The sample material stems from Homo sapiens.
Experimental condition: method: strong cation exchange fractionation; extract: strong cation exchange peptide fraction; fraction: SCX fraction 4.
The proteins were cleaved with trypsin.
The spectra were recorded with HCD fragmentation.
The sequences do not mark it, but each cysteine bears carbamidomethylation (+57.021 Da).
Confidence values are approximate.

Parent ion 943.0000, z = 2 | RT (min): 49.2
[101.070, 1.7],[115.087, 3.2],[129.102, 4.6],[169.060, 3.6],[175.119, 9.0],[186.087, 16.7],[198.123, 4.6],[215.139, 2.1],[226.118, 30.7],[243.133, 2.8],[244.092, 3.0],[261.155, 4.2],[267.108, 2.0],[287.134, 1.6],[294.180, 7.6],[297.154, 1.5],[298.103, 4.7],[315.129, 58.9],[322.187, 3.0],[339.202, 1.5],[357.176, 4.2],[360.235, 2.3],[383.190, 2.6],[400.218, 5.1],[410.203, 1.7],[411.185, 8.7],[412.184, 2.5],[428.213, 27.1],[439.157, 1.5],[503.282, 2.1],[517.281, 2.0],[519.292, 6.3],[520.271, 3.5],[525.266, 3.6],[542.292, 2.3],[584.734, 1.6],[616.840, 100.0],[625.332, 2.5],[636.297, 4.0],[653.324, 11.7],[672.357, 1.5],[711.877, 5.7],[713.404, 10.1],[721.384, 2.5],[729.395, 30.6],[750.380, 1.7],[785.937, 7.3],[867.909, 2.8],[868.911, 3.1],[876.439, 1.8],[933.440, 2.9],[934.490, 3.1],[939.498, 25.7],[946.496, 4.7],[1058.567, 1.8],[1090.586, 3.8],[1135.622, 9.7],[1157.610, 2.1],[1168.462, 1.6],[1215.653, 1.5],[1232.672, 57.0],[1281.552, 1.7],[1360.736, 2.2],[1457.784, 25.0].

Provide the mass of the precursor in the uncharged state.
By the relation M = (m/z − 1.00728) × 2, M is 1883.985 Da.

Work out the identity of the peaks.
{"175.119": "y1", "360.235": "y3", "713.404": "y7", "939.498": "y9", "1135.622": "y11", "1232.672": "y12", "616.840": "y12 2+", "1360.736": "y13", "1457.784": "y14", "729.395": "y14 2+", "785.937": "y15 2+", "186.087": "b2", "315.129": "b3", "428.213": "b4", "525.266": "b5", "653.324": "b6", "750.380": "b7", "946.496": "b9", "1215.653": "y12-NH3", "672.357": "y13-NH3 2+", "169.060": "b2-NH3", "298.103": "b3-NH3", "410.203": "b4-H2O", "411.185": "b4-NH3", "636.297": "b6-NH3", "287.134": "a3", "400.218": "a4", "625.332": "a6", "934.490": "parent-NH3 2+", "198.123": "int. PQ-CO", "215.139": "int. EL-CO", "226.118": "int. PQ", "243.133": "int. EL", "244.092": "int. NE", "294.180": "int. PPV", "339.202": "int. LPQ", "357.176": "int. NEL", "412.184": "int. EPAN", "519.292": "int. PQPPV", "101.070": "imm. Q"}

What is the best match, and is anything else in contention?
  ANELPQPPVPEPANAGKR (confident, 99%)

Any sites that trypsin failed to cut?
The missed-cleavage count is 1, with no cut after K17.

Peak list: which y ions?
y1, y3, y7, y9, y11, y12, y13, y14 and y15.